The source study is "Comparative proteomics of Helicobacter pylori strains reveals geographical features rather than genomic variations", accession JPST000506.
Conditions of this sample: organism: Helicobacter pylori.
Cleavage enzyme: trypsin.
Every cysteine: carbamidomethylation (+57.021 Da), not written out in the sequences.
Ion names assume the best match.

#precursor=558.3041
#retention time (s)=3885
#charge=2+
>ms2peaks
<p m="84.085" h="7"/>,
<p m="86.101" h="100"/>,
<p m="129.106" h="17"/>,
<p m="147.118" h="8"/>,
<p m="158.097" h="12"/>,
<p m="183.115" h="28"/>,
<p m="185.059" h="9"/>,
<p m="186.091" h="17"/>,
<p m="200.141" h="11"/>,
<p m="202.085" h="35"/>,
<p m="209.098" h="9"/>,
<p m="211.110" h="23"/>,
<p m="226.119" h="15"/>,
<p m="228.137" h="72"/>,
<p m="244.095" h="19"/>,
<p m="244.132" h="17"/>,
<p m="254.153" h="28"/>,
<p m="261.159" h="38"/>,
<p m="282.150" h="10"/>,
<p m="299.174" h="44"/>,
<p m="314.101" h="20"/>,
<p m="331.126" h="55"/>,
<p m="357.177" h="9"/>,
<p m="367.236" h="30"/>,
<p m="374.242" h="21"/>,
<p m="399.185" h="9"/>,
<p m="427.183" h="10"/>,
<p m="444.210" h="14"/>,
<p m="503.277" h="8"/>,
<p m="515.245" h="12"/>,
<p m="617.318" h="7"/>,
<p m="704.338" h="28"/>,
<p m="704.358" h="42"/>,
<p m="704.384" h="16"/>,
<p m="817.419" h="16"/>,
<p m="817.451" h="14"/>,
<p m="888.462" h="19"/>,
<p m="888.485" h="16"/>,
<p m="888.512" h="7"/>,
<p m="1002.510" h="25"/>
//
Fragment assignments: y2 (261.159); y3 (374.242); y4 (503.277); y5 (617.318); y6 (704.358); y7 (817.451); y8 (888.485); y9 (1002.510); b2 (228.137); b3 (299.174); y2-17 (244.132); b2-17 (211.110); b3-17 (282.150); a2 (200.141); int(SNE) (331.126); int(NEL) (357.177); int(ISNE) (444.210)
Likeliest peptide: INAISNELNK, 99%
Molecular formula: C47H82N14O17; Calculated monoisotopic mass: 1114.5982 Da; Error: -4.1 ppm; Backbone bonds with an ion: 8 of 9; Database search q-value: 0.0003; Residues whose order the peaks leave open: N9-K10